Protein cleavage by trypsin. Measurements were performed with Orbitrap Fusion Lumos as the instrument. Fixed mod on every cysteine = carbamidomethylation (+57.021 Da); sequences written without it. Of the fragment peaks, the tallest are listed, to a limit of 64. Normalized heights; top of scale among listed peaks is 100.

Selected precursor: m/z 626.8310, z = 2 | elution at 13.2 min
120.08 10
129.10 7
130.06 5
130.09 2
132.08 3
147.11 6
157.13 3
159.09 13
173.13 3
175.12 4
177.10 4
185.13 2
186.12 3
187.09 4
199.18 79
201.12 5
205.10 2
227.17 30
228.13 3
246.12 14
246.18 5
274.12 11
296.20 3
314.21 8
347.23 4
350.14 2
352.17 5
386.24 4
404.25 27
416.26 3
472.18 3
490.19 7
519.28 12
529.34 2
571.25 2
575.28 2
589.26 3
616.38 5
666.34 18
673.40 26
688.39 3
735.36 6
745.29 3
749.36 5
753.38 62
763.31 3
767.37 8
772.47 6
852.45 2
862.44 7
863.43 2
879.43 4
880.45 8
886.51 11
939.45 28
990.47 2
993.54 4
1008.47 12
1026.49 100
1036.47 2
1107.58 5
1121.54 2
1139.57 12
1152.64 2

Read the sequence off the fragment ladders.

With m/z 626.8310 and charge 2+, the precursor has a neutral mass of 1251.647 Da.

y series, reading in from the C-terminus, initial value water plus a proton (19.018):
y1 147.11: +128.09 = K
y2 246.18: +99.07 = V
y3 347.23: +101.05 = T
y4 404.25: +57.02 = G
y5 519.28: +115.03 = D
y6 666.34: +147.06 = F
y7 753.38: +87.04 = S
y8 939.45: +186.07 = W
y9 1026.49: +87.04 = S
y10 1139.57: +113.08 = L/I
Remainder from the last y ion to MH+: 113.08 = L/I

b series (read from the N-terminus; start 1.007, a proton):
b2 227.17: +226.16 = possibly L/I + L/I
b3 314.21: +87.04 = S

For the matched peptide, LLSWSFDGTVK, the calculated mass is 1251.650 Da. Telling L from I takes more than these masses.

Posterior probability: 99%
Annotated peaks:
120.08,immonium F
129.10,y(1)-H2O
130.09,y(1)-NH3
147.11,y(1)
159.09,immonium W
173.13,int(LS-CO)
199.18,a(2)
201.12,int(LS)
227.17,b(2)
246.12,int(SW-CO)
246.18,y(2)
274.12,int(SW)
296.20,b(3)-H2O
314.21,b(3)
347.23,y(3)
350.14,int(SFD)
386.24,y(4)-H2O
404.25,y(4)
519.28,y(5)
666.34,y(6)
735.36,y(7)-H2O
753.38,y(7)
939.45,y(8)
1008.47,y(9)-H2O
1026.49,y(9)
1139.57,y(10)